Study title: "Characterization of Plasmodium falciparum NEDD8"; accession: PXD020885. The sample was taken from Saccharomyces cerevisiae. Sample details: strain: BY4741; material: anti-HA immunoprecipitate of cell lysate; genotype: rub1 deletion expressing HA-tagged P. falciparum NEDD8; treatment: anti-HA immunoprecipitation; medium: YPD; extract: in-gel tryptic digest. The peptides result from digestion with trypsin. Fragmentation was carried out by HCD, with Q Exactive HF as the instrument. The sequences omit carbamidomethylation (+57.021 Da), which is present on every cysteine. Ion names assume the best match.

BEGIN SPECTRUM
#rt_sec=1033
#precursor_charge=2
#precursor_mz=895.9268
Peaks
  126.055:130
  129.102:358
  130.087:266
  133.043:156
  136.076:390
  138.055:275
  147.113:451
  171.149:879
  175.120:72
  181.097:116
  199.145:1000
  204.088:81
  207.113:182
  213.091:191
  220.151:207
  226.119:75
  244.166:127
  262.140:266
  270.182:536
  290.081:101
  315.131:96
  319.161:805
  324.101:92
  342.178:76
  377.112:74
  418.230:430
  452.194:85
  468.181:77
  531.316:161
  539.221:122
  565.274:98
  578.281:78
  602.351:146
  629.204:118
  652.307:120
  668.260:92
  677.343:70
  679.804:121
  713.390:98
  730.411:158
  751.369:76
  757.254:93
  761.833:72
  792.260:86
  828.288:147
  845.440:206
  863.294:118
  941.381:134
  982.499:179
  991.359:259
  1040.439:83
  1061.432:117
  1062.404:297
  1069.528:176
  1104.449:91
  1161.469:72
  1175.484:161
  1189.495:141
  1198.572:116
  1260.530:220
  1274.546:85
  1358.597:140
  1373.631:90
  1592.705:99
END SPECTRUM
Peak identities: 199.145: b2, 171.149: a2, 319.161: y3, 270.182: b3, 147.113: y1, 418.230: y4, 136.076: Imm-Y, 129.102: y1-H2O, 262.140: y2, 130.087: y1-NH3, 1260.530: b11, 845.440: y8, 982.499: y9, 1069.528: y10, 531.316: y5, 730.411: y7, 133.043: Imm-C(cam), 602.351: y6, 1189.495: b10, 1358.597: y12, 679.804: y12++, 1061.432: b9, 1198.572: y11, 290.081: internal CE, 1592.705: y14, 713.390: y7-NH3, 315.131: internal DQA, 324.101: internal YC, 468.181: internal SHDQ, 377.112: internal CES
Rank 1: VVAYCESHDQALVGDK 0.99
Monoisotopic mass: 1789.8305 Da; Intensity explained: 66%; Bonds covered: 14 of 15; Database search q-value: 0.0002; From protein: 1,4-alpha-glucan-branching enzyme (GLC3, P32775); Residues: 478-493; Taxon: Saccharomyces cerevisiae; Measured neutral mass: 1789.839 Da; Residues the ladder does not order: none